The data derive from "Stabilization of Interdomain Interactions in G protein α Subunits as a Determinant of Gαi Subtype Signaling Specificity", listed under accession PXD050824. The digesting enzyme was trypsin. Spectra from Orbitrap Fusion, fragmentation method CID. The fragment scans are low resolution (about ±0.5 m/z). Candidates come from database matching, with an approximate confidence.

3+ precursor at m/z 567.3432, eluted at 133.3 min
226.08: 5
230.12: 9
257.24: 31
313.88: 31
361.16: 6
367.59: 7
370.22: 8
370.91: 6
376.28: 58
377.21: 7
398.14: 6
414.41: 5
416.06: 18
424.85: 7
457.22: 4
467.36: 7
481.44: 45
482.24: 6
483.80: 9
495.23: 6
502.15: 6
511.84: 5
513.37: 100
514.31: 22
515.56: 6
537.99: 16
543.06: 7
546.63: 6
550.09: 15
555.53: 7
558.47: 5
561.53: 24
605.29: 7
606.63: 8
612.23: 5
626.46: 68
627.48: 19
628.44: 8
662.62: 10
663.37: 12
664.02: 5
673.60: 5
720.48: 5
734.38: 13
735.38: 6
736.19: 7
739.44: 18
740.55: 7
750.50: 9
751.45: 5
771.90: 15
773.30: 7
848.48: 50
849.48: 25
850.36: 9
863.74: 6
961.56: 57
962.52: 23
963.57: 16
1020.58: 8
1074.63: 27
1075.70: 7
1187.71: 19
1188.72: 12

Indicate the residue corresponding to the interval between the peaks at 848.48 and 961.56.
Observed difference: 113.08. Matching residue: leucine or isoleucine (L/I). Residue mass: 113.08.

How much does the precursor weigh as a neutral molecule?
It is 1699.008 Da, since (m/z − 1.00728) × 3 gives that value.

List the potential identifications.
[TMT6plex]-FEVENLILHK[TMT6plex] [secure]

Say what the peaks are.
y_2 = 513.37, y_3 = 626.46, y_1 = 376.28, b_6 = 961.56, b_5 = 848.48, b_6++ = 481.44, y_2++ = 257.24, y_3++ = 313.88, b_7 = 1074.63, b_5 13C = 849.48, parent-H2O+++ = 561.53, b_6 13C = 962.52, y_2 13C = 514.31, b_8 = 1187.71, y_3 13C = 627.48, y_4 = 739.44, b_7++ = 537.99, b_4 = 734.38, b_8 13C = 1188.72, b_9++ = 663.37, y_9++ = 662.62, y_6++ = 483.80, b_5++ = 424.85, y_4 13C = 740.55, b_7 13C = 1075.70, b_3 = 605.29, b_4 13C = 735.38

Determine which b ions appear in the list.
b3, b4, b5, b6, b7, b8 and b9.

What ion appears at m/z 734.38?
The peak at m/z 734.38 is b_4: the first 4 residues (FEVE), charge 1+.

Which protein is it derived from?
Urokinase-type plasminogen activator (PLAU, P00749), residues 254 to 263.